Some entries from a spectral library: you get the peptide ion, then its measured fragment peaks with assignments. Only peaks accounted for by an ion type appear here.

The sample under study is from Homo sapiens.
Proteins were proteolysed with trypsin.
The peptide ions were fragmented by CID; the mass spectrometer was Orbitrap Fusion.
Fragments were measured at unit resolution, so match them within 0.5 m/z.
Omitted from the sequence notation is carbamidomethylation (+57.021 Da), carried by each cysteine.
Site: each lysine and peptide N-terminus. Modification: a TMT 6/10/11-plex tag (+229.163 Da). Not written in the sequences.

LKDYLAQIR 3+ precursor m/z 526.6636
x = 175.08 h = 5 ann = y1
x = 408.42 h = 100 ann = b3^2
x = 487.45 h = 4 ann = y4
x = 546.54 h = 11 ann = b5^2
x = 581.92 h = 11 ann = b6^2
x = 600.44 h = 5 ann = y5
x = 645.80 h = 22 ann = b7^2
x = 702.67 h = 23 ann = b8^2
x = 763.44 h = 32 ann = y6
x = 764.43 h = 15 ann = y6 isotope
Conf.: 99%

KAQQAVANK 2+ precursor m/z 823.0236
x = 376.30 h = 23 ann = y1
x = 490.34 h = 21 ann = y2
x = 561.48 h = 25 ann = y3
x = 587.40 h = 22 ann = b1
x = 660.60 h = 21 ann = y4
x = 786.77 h = 73 ann = b3
x = 787.70 h = 40 ann = b3 isotope
x = 814.18 h = 100 ann = prec-18^2
x = 859.65 h = 18 ann = y6
x = 860.46 h = 12 ann = y6 isotope
x = 985.96 h = 28 ann = b5
x = 1058.67 h = 24 ann = y8
x = 1155.75 h = 30 ann = b7
Conf.: 95%